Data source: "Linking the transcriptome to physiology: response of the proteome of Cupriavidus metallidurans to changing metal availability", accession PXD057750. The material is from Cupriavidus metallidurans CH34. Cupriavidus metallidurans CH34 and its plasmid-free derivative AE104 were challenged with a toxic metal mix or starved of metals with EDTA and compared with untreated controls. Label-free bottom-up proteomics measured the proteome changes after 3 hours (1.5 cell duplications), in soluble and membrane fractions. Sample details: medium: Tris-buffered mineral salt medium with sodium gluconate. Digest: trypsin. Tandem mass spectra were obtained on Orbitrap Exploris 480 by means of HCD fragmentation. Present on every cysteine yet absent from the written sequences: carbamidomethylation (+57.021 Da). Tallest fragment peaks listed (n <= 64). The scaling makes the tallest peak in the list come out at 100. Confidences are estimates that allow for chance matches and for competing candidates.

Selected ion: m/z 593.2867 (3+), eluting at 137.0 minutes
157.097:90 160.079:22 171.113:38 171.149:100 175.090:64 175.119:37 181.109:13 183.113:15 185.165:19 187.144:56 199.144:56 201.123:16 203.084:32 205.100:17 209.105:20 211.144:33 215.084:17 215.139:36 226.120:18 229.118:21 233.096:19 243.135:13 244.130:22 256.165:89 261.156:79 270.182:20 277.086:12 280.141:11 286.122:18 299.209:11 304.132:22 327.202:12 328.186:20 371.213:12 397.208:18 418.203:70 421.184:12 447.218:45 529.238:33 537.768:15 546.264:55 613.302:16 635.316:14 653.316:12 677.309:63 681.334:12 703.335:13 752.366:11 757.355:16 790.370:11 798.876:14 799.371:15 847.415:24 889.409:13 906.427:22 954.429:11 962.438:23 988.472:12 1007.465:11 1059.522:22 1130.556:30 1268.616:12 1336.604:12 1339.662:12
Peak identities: 175.119 = y1 | 418.203 = y4 | 546.264 = y5 | 677.309 = y6 | 847.415 = y8 | 962.438 = y9 | 229.118 = b2 | 328.186 = b3 | 703.335 = b6 | 988.472 = b9 | 529.238 = y5-NH3 | 201.123 = a2
Suggested sequence: LDVVEM[Oxidation]LDGLMQGADR
Match probability: 99%
Mods: oxidation on M6
Mass error: -0.2 ppm
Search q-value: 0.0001
Precursor neutral mass: 1776.838 Da
Order taken from the database: L1-D2, V4-M6, G13-D15